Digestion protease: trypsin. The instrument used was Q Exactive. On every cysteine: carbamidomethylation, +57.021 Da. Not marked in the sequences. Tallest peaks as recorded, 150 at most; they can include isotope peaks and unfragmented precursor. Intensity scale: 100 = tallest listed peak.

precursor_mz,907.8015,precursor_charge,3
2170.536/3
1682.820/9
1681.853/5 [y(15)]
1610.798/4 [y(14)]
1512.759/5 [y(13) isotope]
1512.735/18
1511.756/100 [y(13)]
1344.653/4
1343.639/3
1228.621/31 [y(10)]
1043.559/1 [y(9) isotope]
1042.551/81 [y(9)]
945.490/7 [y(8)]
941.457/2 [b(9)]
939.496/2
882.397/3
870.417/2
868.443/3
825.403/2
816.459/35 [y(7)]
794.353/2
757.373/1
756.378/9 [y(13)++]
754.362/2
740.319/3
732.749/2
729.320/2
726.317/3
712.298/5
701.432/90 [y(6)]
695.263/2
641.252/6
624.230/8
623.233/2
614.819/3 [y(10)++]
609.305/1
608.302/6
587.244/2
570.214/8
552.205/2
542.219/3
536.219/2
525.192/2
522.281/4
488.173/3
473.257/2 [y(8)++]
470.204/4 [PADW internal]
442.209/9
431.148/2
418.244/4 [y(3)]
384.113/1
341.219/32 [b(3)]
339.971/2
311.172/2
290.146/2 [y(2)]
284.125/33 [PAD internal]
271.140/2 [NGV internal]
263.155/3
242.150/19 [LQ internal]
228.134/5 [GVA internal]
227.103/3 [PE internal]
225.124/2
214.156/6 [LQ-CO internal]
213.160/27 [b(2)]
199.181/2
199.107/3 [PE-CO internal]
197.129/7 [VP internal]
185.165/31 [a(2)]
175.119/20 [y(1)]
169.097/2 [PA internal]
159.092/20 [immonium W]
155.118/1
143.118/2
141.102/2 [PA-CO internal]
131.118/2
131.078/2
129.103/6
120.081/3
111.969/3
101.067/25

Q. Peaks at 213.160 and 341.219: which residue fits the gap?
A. The gap amounts to 128.059; the matching residue is glutamine (Q) at residue mass 128.059.

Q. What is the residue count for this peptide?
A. The peptide has 25 residues.

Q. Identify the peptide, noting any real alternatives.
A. VLQISDNNGVAVPADWPEN(deam)GLIKDR - 0.99

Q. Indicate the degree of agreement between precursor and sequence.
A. The calculated m/z comes out at 907.7996, for an error of +2.1 ppm.

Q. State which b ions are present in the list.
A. b2, b3 and b9.